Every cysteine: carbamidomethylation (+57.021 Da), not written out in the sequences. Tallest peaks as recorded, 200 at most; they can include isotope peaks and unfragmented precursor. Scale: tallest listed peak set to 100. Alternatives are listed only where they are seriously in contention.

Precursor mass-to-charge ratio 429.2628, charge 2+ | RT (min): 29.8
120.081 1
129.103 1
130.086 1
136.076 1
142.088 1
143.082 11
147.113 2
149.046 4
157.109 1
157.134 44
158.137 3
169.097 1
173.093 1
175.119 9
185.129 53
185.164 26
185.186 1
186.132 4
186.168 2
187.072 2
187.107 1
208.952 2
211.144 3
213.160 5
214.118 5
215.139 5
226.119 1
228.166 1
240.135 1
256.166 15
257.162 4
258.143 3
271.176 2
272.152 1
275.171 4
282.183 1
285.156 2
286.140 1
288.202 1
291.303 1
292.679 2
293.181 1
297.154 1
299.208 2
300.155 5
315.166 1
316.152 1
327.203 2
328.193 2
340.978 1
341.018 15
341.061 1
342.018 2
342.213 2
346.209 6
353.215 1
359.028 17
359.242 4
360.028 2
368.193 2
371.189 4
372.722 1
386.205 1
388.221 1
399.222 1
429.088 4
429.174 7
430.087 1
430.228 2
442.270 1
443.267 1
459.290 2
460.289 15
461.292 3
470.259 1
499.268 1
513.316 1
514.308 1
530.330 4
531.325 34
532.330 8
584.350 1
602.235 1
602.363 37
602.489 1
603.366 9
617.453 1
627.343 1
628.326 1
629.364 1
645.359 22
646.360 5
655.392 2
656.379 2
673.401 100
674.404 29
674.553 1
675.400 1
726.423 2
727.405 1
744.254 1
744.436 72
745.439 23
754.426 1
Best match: IAAAATALR
Estimated confidence: secure, 99%
Molecular formula: C37H68N12O11 | Share of listed intensity explained: 72% | Bond coverage: 8 of 8 | Organism: Aspergillus oryzae
Fragment assignments:
| m/z | ion |
|---|---|
| 673.401 | y7 |
| 744.436 | y8 |
| 185.129 | b2 |
| 157.134 | a2 |
| 602.363 | y6 |
| 531.325 | y5 |
| 674.404 | y7+i |
| 745.439 | y8+i |
| 460.289 | y4 |
| 256.166 | b3 |
| 143.082 | internal-AA |
| 603.366 | y6+i |
| 175.119 | y1 |
| 532.330 | y5+i |
| 214.118 | internal-AAA |
| 257.162 | y5-H2O²⁺ |
| 359.242 | y3 |
| 186.132 | b2+i |
| 461.292 | y4+i |
| 158.137 | a2+i |
| 327.203 | b4 |
| 656.379 | y7-NH3 |
| 299.208 | a4 |
| 271.176 | y2-NH3 |
| 342.213 | y3-NH3 |
| 285.156 | internal-AAAA |
| 292.679 | y6-H2O²⁺ |
| 726.423 | y8-H2O |
| 655.392 | y7-H2O |
| 584.350 | y6-H2O |
| 288.202 | y2 |
| 157.109 | y1-H2O |
| 727.405 | y8-NH3 |
| 173.093 | internal-AT |
| 315.166 | internal-AAAT |
| 513.316 | y5-H2O |
| 293.181 | y6-H2O²⁺+i |
| 372.722 | y8²⁺ |

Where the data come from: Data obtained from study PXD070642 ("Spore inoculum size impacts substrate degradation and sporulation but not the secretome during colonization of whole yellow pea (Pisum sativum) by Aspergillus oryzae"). Species listed for the study: Lathyrus oleraceus and Aspergillus oryzae RIB40. Experimental condition: material: aqueous extract of colonized pea; time: 7 days; medium: whole yellow pea (solid-state fermentation). Proteins were proteolysed with trypsin. Measurements were performed with Orbitrap Exploris 480 as the instrument.